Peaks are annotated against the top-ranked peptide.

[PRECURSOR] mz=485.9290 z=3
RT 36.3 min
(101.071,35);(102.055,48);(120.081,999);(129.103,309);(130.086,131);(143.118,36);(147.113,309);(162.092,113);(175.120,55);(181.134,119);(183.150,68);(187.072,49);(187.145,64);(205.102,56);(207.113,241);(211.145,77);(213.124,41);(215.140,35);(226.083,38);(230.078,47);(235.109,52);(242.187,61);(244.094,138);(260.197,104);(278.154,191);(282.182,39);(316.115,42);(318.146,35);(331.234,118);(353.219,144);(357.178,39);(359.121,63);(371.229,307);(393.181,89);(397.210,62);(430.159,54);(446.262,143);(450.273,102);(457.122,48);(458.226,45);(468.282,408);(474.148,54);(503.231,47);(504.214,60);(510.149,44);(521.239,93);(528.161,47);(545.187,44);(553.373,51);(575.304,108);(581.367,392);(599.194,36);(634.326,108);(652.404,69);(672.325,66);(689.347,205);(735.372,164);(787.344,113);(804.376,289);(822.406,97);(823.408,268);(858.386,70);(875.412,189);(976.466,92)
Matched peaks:
| m/z | ion |
|---|---|
| 147.113 | y1 |
| 260.197 | y2 |
| 331.234 | y3 |
| 446.262 | y4 |
| 575.304 | y5 |
| 689.347 | y6 |
| 804.376 | y7 |
| 875.412 | y8 |
| 242.187 | b2 |
| 371.229 | b3 |
| 468.282 | b4 |
| 581.367 | b5 |
| 652.404 | b6 |
| 129.103 | y1-H2O |
| 130.086 | y1-NH3 |
| 672.325 | y6-NH3 |
| 787.344 | y7-NH3 |
| 858.386 | y8-NH3 |
| 353.219 | b3-H2O |
| 450.273 | b4-H2O |
| 282.182 | b5-H2O 2+ |
| 553.373 | a5 |
| 183.150 | int(PL-CO) |
| 187.072 | int(AD) |
| 211.145 | int(PL) |
| 226.083 | int(NE-H2O) |
| 230.078 | int(DN) |
| 244.094 | int(NE) |
| 316.115 | int(EDA) |
| 359.121 | int(DNE) |
| 397.210 | int(PLAD) |
| 430.159 | int(ADNE) |
| 474.148 | int(DNED) |
| 102.055 | E immonium |
Rank 1: KLEPLADNEDALK - 99%
Modified residues: none
Formula: C63H106N16O23
Calculated mass: 1454.7617 Da
Precursor mass error: +2.4 ppm
Backbone bonds with an ion: 11 of 12
Observed mass: 1454.765 Da
Likely also present: FSTLQDMK (2+), giving b2 235.109, y2 278.154, y3 393.181, y4 521.239, y5 634.326, y6 735.372, y7 822.406

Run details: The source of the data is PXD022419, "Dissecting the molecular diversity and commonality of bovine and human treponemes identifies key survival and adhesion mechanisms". Experimental condition: organism: Treponema phagedenis; material: cell pellet. The peptides result from digestion with trypsin. Instrument = Q Exactive.